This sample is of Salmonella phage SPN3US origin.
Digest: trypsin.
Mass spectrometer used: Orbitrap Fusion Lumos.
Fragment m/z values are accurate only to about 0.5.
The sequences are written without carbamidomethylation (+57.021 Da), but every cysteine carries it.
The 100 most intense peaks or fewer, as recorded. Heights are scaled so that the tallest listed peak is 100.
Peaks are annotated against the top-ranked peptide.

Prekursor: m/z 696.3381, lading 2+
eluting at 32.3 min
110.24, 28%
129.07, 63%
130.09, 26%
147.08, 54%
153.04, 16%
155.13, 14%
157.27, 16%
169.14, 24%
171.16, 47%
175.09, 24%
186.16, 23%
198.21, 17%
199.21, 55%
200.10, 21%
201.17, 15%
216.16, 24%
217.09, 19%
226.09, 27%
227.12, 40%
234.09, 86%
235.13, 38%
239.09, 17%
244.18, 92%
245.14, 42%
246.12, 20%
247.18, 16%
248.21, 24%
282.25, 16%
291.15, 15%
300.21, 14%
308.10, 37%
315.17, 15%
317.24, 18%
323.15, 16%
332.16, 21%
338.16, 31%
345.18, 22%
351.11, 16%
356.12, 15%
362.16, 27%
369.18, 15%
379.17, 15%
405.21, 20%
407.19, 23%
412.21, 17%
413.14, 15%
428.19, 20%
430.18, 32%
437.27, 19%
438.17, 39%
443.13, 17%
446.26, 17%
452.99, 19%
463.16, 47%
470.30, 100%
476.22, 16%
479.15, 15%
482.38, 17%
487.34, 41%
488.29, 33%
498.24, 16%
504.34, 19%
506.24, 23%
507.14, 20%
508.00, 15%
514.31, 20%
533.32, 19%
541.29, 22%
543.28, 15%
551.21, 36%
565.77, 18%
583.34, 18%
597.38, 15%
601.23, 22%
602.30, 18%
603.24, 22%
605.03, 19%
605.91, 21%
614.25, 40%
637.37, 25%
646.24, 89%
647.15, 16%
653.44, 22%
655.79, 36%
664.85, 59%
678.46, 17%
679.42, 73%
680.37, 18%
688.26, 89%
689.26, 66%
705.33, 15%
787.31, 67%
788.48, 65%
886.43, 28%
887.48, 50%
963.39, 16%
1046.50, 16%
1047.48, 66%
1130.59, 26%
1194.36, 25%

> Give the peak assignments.
147.08 y1+ +K; 234.09 y2+ +S; 430.18 y4+ +PV; 487.34 y5+ +G; 601.23 y6+ +N; 688.26 y7+ +S; 787.31 y8+ +V; 886.43 y9+ +V; 1046.50 y10+ +C; 597.38 y11++ +M[+15.9949]; 646.24 y12++ +P; 199.21 b2+ +TP; 506.24 b4+ +M[+15.9949]C; 605.03 b5+ +V; 129.07 y1-H2O+; 315.17 y3-H2O+; 412.21 y4-H2O+; 171.16 a2+

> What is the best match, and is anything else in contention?
TPM[+15.9949]CVVSNGPVSK, very strong, 99%

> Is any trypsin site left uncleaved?
No.

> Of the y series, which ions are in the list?
y1, y2, y4, y5, y6, y7, y8, y9, y10, y11 and y12.

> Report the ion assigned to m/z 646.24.
m/z 646.24: y12++, the last 12 residues (PMCVVSNGPVSK), charge 2+.

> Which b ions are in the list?
b2, b4 and b5.